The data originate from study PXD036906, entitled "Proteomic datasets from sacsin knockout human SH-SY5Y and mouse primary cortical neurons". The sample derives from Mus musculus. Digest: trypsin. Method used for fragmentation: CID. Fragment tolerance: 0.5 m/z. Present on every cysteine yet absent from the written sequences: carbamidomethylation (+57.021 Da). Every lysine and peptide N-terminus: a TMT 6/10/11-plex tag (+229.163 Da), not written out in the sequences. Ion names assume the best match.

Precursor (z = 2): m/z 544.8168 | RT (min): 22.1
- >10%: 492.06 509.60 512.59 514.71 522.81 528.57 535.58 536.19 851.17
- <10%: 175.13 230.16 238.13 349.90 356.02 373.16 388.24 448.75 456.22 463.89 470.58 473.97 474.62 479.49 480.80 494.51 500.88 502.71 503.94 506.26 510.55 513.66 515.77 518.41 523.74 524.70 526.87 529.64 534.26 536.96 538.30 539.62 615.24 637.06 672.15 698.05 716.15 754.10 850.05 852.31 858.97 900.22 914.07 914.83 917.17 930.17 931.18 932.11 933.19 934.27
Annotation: 175.13 is y1, 615.24 is b4, 716.15 is b5, 535.58 is prec-H2O²⁺
ID: GTQVTPTR
Est. probability: 0.90
Modified residues: only the fixed ones
Molecular formula: C43[13C]4H82N13[15N]O15
Mass error: +0.2 ppm
Matched intensity: 9%
Cleavages seen: 3 of 7
Species: Mus musculus
Observed mass: 1087.619 Da
Residues whose order the peaks leave open: G1-V4, P6-T7